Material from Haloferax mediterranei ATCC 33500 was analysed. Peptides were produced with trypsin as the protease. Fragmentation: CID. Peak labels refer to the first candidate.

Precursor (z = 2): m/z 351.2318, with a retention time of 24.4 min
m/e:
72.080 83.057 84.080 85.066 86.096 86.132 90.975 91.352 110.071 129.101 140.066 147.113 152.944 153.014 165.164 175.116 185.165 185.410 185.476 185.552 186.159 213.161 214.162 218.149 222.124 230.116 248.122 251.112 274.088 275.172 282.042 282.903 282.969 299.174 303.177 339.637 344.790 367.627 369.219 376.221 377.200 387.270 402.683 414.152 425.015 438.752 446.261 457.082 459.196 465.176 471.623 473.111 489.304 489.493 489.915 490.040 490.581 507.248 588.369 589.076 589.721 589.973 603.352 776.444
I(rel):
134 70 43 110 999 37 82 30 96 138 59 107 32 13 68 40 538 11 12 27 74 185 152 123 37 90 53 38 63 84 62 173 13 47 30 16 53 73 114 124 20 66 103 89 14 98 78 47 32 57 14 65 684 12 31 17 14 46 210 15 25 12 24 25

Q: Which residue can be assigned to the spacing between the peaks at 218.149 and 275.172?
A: The two peaks differ by 57.023; this matches glycine (G), residue mass 57.021.

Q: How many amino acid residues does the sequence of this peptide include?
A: Number of residues: 7.

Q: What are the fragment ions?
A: y1 (147.113) | y2 (218.149) | y3 (275.172) | y4 (376.221) | y5 (489.304) | y6 (588.369) | b2 (213.161) | y1-H2O (129.101) | a2 (185.165) | int. TGA (230.116) | immonium V (72.080) | immonium K-NH3 (84.080) | immonium L/I (86.096)

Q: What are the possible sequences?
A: IVITGAK
Assignment confidence: near certain, 98%